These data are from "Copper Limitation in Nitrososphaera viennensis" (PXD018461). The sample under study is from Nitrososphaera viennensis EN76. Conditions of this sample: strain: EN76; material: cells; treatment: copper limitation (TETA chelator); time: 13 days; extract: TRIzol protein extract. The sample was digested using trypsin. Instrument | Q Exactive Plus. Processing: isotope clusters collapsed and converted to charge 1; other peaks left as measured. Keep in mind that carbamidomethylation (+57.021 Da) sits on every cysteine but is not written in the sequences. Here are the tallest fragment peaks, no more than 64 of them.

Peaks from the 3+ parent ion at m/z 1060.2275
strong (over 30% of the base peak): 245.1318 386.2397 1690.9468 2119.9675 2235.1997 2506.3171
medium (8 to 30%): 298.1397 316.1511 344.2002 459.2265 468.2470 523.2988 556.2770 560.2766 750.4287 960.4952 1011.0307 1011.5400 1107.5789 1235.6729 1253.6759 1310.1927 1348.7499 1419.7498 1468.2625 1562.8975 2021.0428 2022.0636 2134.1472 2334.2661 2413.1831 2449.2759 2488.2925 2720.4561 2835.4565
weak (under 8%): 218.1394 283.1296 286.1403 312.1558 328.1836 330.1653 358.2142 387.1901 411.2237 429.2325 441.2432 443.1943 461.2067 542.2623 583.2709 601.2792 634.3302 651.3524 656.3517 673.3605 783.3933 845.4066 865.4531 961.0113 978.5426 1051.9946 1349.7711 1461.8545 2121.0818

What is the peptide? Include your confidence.
MLVDTLGDVTITNDGATILKEIDVQHPAAK
Probability: 99%

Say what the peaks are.
245.13 = b2; 286.14 = int LGD; 298.14 = int VDT-H2O; 312.16 = int DTL-H2O; 316.15 = int VDT; 330.17 = int DTL; 344.20 = b3; 386.24 = y4; 387.19 = int DTLG; 429.23 = int LVDT; 459.23 = b4; 523.30 = y5; 542.26 = b5-H2O; 560.28 = b5; 634.33 = y6-NH3; 651.35 = y6; 673.36 = b6; 750.43 = y7; 845.41 = b8; 865.45 = y8; 960.50 = y18 2+; 978.54 = y9; 1011.03 = y19 2+; 1011.54 = y19 2+ iso1; 1107.58 = y10; 1235.67 = y11; 1253.68 = y24 2+; 1310.19 = y25 2+; 1348.75 = y12; 1461.85 = y13; 1562.90 = y14; 1690.95 = y16; 2021.04 = y19; 2134.15 = y20; 2235.20 = y21; 2334.27 = y22; 2449.28 = y23; 2488.29 = y24-H2O; 2506.32 = y24; 2720.46 = y26; 2835.46 = y27

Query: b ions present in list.
b2, b3, b4, b5, b6 and b8.